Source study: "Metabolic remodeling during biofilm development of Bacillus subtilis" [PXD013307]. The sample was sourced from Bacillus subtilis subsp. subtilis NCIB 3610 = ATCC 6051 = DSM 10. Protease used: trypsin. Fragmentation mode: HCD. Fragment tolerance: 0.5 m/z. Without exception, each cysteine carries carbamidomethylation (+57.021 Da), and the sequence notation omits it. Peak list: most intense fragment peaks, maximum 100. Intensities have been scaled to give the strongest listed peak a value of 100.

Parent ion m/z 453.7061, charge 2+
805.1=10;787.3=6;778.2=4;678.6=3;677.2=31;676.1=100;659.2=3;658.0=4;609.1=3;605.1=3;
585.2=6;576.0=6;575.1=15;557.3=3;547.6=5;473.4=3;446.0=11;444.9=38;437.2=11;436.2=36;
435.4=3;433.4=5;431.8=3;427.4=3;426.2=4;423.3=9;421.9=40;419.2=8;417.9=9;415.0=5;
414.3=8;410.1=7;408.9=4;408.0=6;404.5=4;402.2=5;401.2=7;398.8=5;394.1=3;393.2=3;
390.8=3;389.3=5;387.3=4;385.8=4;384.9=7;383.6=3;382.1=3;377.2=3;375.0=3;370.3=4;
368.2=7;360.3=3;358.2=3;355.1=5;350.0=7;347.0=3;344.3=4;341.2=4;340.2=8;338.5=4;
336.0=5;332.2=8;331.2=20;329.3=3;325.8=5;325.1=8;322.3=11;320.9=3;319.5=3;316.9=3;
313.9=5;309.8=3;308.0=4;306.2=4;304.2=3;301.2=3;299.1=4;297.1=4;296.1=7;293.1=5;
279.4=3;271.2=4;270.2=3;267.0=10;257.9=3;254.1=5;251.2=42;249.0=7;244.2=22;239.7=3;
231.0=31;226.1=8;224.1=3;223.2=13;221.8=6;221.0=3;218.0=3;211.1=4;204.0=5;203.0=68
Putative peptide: TETEDSPK (confidence 99%)
Chemical formula: C36H59N9O18 | Explained intensity: 39% | Cleavages seen: 5 of 7 | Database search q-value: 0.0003 | Taxon: Bacillus subtilis | Precursor neutral mass: 905.398 Da | Stretches of unproven order: E4-D5, P7-K8
Annotation: [(676.1, "y6"), (203.0, "a2"), (444.9, "precursor-H2O 2+"), (677.2, "y6 13C"), (231.0, "b2"), (244.2, "y2"), (331.2, "y3"), (575.1, "y5"), (805.1, "y7"), (226.1, "y2-H2O")]